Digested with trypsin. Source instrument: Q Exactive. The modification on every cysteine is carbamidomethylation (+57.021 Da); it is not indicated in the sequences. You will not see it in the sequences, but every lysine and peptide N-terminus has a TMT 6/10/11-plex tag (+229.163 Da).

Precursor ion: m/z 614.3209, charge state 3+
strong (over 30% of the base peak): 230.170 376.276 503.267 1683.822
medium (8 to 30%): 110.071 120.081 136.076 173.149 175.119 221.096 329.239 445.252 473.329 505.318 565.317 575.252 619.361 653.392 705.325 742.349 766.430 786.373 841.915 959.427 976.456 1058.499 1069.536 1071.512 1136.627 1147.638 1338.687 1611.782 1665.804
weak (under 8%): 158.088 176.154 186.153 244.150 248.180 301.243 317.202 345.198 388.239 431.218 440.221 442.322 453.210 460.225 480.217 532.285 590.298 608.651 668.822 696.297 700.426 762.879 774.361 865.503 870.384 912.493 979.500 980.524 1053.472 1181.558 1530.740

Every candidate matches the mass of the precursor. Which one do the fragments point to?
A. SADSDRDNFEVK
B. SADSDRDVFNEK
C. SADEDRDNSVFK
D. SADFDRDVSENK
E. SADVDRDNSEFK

Option: B; peptide: SADSDRDVFNEK. Matching the b and y ions to the spectrum gives 13 for A, 17 for B, 6 for C, 7 for D and 6 for E.

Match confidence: 0.99
Ion assignments: {"376.276": "y1", "505.318": "y2", "619.361": "y3", "766.430": "y4", "865.503": "y5", "980.524": "y6", "1136.627": "y7", "1338.687": "y9", "762.879": "y11^2", "317.202": "b1", "388.239": "b2", "503.267": "b3", "590.298": "b4", "705.325": "b5", "431.218": "b6^2", "976.456": "b7", "668.822": "b10^2", "959.427": "b7-17", "480.217": "b7-17^2", "1058.499": "b8-17", "120.081": "imm F", "230.170": "cleaved tag"}